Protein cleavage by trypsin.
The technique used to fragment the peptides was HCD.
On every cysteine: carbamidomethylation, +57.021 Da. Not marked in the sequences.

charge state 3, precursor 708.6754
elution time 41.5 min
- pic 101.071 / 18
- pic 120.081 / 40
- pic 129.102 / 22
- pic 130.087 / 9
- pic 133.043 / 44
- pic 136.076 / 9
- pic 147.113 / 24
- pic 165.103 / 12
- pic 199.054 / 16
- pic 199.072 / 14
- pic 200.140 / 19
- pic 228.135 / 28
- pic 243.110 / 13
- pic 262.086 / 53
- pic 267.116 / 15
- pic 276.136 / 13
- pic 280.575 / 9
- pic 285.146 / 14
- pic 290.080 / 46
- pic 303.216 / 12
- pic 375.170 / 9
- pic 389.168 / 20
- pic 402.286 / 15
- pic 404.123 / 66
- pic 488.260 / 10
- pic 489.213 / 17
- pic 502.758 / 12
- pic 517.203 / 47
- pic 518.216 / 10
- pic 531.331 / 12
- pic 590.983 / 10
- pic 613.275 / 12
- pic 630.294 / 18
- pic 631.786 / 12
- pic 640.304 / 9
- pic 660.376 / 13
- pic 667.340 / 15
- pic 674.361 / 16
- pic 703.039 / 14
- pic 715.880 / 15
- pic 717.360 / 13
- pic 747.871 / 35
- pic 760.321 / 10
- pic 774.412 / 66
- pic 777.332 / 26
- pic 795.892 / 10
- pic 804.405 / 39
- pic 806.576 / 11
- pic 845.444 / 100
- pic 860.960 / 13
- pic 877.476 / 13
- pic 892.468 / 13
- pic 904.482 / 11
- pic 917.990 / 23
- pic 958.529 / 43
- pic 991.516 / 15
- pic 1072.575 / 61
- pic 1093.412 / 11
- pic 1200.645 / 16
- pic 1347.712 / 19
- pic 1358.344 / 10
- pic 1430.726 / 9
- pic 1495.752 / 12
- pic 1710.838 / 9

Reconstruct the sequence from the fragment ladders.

Precursor neutral mass is 2123.004 Da (m/z 708.6754, charge state 3+).

y series | from C-terminus | start H2O + H+ (19.018):
y1 147.113: +128.095 = K
y2 303.216: +156.103 = R
y3 402.286: +99.070 = V
y4 531.331: +129.045 = E
y5 660.376: +129.045 = E
y6 774.412: +114.036 = N
y7 845.444: +71.032 = A
y8 958.529: +113.085 = L/I
y9 1072.575: +114.046 = N
y10 1200.645: +128.070 = Q
y11 1347.712: +147.067 = F
From the final y ion to the whole peptide (MH+): 776.30 = a stretch of undetermined residues

b ions: N-terminus first, starting mass one proton (1.007):
b2 290.080: +289.073 = a gap consistent with C(+57.02) + E
b3 404.123: +114.043 = N
b4 517.203: +113.080 = L/I
b5 630.294: +113.091 = L/I
b6 777.332: +147.038 = M(+15.99)

What the steps support is (289.073 Da)NLLM(ox)FQNLANEEVRK; they leave the rest open. L = Leu or Ile.

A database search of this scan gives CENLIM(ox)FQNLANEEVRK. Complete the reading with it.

- C(cam)E: calculated 289.073, observed 289.073
The whole peptide comes to 2123.014 Da, against 2123.004 measured.

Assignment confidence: secure, 99%
Peak assignments: 147.113 -> y1; 303.216 -> y2; 402.286 -> y3; 531.331 -> y4; 660.376 -> y5; 774.412 -> y6; 845.444 -> y7; 958.529 -> y8; 1072.575 -> y9; 1200.645 -> y10; 1347.712 -> y11; 674.361 -> y11++; 747.871 -> y12++; 804.405 -> y13++; 860.960 -> y14++; 917.990 -> y15++; 290.080 -> b2; 404.123 -> b3; 517.203 -> b4; 630.294 -> b5; 777.332 -> b6; 129.102 -> y1-H2O; 130.087 -> y1-NH3; 715.880 -> y12-CH4SO++; 795.892 -> y13-NH3++; 613.275 -> b5-NH3; 133.043 -> a1; 262.086 -> a2; 489.213 -> a4; 200.140 -> NL-CO internal; 228.135 -> NL internal; 243.110 -> QN internal; 276.136 -> FQ internal; 101.071 -> imm. Q; 120.081 -> imm. F